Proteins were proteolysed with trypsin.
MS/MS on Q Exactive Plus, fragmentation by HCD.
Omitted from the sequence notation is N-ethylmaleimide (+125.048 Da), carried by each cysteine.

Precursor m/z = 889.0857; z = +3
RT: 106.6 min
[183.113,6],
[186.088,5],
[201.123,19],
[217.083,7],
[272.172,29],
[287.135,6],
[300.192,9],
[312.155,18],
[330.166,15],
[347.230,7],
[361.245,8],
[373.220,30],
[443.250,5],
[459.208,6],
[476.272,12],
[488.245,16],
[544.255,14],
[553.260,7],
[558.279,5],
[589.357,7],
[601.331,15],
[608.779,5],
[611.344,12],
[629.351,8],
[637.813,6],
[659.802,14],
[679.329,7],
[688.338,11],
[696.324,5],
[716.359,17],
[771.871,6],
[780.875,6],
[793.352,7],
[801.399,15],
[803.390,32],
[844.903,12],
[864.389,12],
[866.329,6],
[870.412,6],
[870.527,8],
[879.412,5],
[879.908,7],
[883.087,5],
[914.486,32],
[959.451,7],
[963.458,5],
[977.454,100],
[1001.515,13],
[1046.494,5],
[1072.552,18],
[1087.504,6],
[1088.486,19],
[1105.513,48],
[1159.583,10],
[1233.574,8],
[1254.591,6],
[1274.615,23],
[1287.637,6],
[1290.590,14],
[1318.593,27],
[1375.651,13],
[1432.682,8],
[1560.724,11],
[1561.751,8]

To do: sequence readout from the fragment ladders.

The precursor appears at m/z 889.0857 with charge 3+; its neutral mass is 2664.235 Da.

y series, read from the C-terminus, beginning at water plus a proton (19.018):
y2 272.172: +253.154 = possibly P + R
y3 373.220: +101.048 = T
y4 488.245: +115.025 = D
y5 601.331: +113.086 = L/I
y6 716.359: +115.028 = D
y7 803.390: +87.031 = S
y9 977.454: +174.064 = a mass that would fit S + S
y10 1105.513: +128.059 = Q
y11 1233.574: +128.061 = Q
y12 1290.590: +57.016 = G
From the final y ion to the whole peptide (MH+): 1374.65 = unidentified residues

b ladder, read from the N-terminal end, beginning with a proton (1.007):
b2 201.123: +200.116 = possibly L/I + S, or T + V
b3 330.166: +129.043 = E
b4 443.250: +113.084 = L/I
b5 558.279: +115.029 = D
b7 801.399: +243.120 = possibly D + K, or G + W, or R + S
b8 914.486: +113.087 = L/I
b9 1001.515: +87.029 = S
b10 1072.552: +71.037 = A
b11 1159.583: +87.031 = S
b12 1274.615: +115.032 = D
b13 1375.651: +101.036 = T
b14 1432.682: +57.031 = G

Together the steps give [200.116]ELD[243.120]LSASDTGQQ[174.064]SDLDT[253.154], with each open stretch written as its mass. Each L may be isoleucine.

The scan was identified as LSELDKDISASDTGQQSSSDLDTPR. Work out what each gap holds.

LS accounts for the 200.116 gap (calc. 200.116).
KD accounts for the 243.120 gap (calc. 243.122).
SS accounts for the 174.064 gap (calc. 174.064).
PR accounts for the 253.154 gap (calc. 253.154).
Peptide mass: 2664.236 Da (calculated).

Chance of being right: 99%
Ions assigned:
977.454: y9
1105.513: y10
914.486: b8
803.390: y7
373.220: y3
272.172: y2
1274.615: b12
1088.486: y10-NH3
201.123: b2
1072.552: b10
312.155: b3-H2O
716.359: y6
488.245: y4
330.166: b3
801.399: b7
601.331: y5
544.255: y10-H2O²⁺
1290.590: y12
1375.651: b13
1001.515: b9
844.903: b16²⁺
688.338: b13²⁺
1159.583: b11
1432.682: b14
1233.574: y11
679.329: b13-H2O²⁺
879.908: b17-NH3²⁺
959.451: y9-H2O
217.083: SE internal
553.260: y10²⁺
287.135: TGQ internal
1087.504: y10-H2O
780.875: b15²⁺
183.113: b2-H2O
771.871: b15-H2O²⁺
637.813: b12²⁺
879.412: b17-H2O²⁺
608.779: y11-NH3²⁺
883.087: precursor-H2O³⁺
558.279: b5
186.088: GQ internal
443.250: b4
696.324: y13²⁺